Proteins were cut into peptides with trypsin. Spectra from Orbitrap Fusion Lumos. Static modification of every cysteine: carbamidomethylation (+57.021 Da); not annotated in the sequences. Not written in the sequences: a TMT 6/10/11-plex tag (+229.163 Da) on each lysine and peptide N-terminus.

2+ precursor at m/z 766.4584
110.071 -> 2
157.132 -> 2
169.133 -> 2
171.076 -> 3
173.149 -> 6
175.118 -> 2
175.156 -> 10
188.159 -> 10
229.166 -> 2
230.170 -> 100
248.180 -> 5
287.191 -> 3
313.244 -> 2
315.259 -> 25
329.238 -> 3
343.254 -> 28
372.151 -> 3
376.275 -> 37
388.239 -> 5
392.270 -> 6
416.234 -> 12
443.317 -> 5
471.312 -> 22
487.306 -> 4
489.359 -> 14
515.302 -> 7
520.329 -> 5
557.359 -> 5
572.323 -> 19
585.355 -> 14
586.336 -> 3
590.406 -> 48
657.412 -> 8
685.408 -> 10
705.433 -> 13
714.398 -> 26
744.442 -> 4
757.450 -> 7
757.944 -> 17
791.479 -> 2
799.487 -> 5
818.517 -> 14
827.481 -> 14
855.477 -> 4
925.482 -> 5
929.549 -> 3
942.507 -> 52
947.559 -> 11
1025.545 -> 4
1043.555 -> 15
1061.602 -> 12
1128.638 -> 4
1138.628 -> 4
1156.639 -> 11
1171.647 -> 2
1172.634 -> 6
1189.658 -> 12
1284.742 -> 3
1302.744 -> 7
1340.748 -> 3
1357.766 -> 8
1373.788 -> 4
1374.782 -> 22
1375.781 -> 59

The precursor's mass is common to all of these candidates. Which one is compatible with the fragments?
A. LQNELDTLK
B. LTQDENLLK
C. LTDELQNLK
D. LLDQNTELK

A, sequence LQNELDTLK. Ion matches (b and y): 16 for A, 6 for B, 7 for C and 6 for D.

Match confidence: 99%
Ions assigned:
  376.275 y1
  489.359 y2
  590.406 y3
  705.433 y4
  818.517 y5
  947.559 y6
  1061.602 y7
  1189.658 y8
  343.254 b1
  471.312 b2
  585.355 b3
  714.398 b4
  827.481 b5
  942.507 b6
  1043.555 b7
  1156.639 b8
  929.549 y6-H2O
  1171.647 y8-H2O
  1172.634 y8-NH3
  925.482 b6-NH3
  1025.545 b7-H2O
  1138.628 b8-H2O
  315.259 a1
  443.317 a2
  557.359 a3
  799.487 a5
  1128.638 a8
  757.450 parent-H2O++
  757.944 parent-NH3++
  372.151 int(QNE)
  230.170 whole tag